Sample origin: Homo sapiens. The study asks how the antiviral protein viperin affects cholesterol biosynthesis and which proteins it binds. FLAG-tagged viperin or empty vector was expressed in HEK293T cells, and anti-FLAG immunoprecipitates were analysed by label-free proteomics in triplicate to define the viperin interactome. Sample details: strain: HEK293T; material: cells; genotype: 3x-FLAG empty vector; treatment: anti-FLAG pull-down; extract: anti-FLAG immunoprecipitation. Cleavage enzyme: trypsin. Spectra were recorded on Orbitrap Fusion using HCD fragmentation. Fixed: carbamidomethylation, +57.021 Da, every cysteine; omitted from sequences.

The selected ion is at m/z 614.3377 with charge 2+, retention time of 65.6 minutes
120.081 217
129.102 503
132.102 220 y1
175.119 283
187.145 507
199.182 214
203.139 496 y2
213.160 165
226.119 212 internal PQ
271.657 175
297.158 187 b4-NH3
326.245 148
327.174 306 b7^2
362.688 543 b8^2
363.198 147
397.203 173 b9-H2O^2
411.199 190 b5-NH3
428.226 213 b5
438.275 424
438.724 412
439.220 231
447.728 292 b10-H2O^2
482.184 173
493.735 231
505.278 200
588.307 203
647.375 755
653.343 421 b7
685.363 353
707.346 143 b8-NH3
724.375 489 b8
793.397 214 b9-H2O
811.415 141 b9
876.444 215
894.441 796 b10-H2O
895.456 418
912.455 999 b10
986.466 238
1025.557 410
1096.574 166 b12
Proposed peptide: KGAGNPQASTLAL (99%)
Chemical formula: C52H90N16O18
Error: -0.9 ppm
Intensity explained: 48%
Source protein: Treacle protein (TCOF1, Q13428)
Protein positions: 1279-1291
Protein's organism: Homo sapiens